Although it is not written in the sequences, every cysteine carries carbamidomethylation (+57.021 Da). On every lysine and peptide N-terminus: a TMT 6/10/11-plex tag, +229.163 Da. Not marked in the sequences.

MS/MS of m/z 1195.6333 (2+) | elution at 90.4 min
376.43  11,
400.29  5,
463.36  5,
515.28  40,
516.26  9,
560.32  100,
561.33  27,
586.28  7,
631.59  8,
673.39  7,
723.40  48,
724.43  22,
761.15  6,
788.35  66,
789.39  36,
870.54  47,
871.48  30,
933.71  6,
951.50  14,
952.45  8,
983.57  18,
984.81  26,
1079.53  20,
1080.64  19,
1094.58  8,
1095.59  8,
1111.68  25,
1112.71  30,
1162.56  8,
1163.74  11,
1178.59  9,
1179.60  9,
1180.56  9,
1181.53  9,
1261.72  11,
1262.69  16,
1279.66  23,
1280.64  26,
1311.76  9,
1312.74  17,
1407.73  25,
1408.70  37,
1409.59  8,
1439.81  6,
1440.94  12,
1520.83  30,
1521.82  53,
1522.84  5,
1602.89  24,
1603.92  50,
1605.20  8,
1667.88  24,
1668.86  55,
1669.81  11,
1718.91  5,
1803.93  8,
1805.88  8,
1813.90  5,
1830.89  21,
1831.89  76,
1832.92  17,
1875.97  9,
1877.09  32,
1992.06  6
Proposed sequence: GIDASDYQTVQIFYPSK [0.99]
Formula: C104[13C]8H170N22[15N]2O33; Precursor mass error: -2.1 ppm; Matched intensity: 57%; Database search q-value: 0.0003; Neutral mass: 2389.252 Da
Peak labels:
  376.43 y1
  400.29 b2
  463.36 y2
  515.28 b3
  516.26 b3 M+1
  560.32 y3
  561.33 y3 M+1
  586.28 b4
  673.39 b5
  723.40 y4
  724.43 y4 M+1
  788.35 b6
  789.39 b6 M+1
  870.54 y5
  871.48 y5 M+1
  951.50 b7
  952.45 b7 M+1
  983.57 y6
  1079.53 b8
  1094.58 y7-NH3
  1111.68 y7
  1162.56 b9-H2O
  1180.56 b9
  1261.72 b10-H2O
  1262.69 b10-NH3
  1279.66 b10
  1311.76 y9
  1407.73 b11
  1439.81 y10
  1520.83 b12
  1602.89 y11
  1667.88 b13
  1813.90 b14-NH3
  1830.89 b14
  1875.97 y14

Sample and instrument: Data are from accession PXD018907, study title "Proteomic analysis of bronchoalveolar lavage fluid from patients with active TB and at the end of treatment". Organism of origin: Homo sapiens. The sample: material: bronchoalveolar lavage fluid supernatant; mixed groups: active TB pretreatment and end of treatment in one TMT set; extract: albumin and IgG depleted, C18 StageTip fractionated peptides; fraction: fraction 7. Proteins were proteolysed with trypsin. Fragmentation was carried out by CID, with Orbitrap Fusion Lumos as the instrument. Fragment m/z values are accurate only to about 0.5.